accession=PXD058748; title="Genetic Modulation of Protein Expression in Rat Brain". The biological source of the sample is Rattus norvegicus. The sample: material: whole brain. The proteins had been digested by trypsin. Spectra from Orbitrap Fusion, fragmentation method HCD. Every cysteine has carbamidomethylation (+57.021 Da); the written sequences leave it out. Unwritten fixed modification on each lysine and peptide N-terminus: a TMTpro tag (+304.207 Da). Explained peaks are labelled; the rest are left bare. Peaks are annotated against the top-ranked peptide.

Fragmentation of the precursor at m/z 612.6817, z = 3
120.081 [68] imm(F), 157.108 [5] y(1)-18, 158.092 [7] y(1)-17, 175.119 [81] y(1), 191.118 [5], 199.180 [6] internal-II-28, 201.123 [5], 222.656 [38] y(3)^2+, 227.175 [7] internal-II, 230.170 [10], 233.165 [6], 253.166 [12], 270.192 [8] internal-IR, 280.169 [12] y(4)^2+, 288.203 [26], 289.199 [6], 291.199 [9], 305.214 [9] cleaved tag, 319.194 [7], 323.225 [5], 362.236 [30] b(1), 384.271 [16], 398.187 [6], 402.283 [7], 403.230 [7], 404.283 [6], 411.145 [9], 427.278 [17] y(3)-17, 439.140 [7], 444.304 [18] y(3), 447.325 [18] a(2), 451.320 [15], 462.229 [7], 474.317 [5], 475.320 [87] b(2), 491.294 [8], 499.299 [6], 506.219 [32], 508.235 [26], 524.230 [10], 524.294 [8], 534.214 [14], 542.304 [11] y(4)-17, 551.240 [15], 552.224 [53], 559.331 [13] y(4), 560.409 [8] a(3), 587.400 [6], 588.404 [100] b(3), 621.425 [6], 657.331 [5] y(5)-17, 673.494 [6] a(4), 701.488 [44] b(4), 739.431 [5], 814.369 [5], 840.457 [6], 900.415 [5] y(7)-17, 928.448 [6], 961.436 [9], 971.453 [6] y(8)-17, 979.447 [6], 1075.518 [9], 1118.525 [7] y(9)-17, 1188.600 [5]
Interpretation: GIIIFANEDDIRR
Probability correct: 0.99
Modifications: only the fixed ones; Theoretical neutral mass: 1835.0226 Da; Precursor error: +0.4 ppm; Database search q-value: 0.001; Observed mass: 1835.023 Da; Order not fixed by the main ion series: F5-D9, I11-R12